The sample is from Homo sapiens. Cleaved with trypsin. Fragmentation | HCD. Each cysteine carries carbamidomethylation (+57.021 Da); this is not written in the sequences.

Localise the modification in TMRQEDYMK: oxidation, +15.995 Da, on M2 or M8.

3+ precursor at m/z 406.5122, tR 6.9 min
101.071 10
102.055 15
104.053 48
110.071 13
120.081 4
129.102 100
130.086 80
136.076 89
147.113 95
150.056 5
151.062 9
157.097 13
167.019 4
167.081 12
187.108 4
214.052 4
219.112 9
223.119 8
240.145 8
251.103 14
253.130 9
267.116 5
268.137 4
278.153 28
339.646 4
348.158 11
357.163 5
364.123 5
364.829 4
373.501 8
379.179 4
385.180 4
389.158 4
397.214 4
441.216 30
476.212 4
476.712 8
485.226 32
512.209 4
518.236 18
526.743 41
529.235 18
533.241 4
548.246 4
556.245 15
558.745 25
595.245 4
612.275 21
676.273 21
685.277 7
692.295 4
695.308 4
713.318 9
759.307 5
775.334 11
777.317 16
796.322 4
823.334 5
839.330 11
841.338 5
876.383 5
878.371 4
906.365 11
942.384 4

Evidence: y2 at 278.153, y3 at 441.216 and y7++ at 485.226. Fits M2. Does not fit M8. The modification is located at M2, i.e. TM[+15.9949]RQEDYMK.

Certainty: 0.90
Interpreted peaks:
- 129.102: y1-H2O
- 147.113: y1
- 136.076: immonium Y
- 130.086: y1-NH3
- 104.053: immonium M
- 526.743: y8-CH4SO++
- 485.226: y7++
- 441.216: y3
- 278.153: y2
- 558.745: y8++
- 529.235: int RQED
- 777.317: b6
- 556.245: y4
- 102.055: immonium E
- 101.071: immonium Q
- 713.318: b6-CH4SO
- 476.712: y7-NH3++
- 685.277: y5
- 759.307: b6-H2O
- 876.383: b7-CH4SO
- 796.322: y6-NH3
- 385.180: parent-CH4SO+++
- 533.241: b4
- 389.158: b6++
- 476.212: y7-H2O++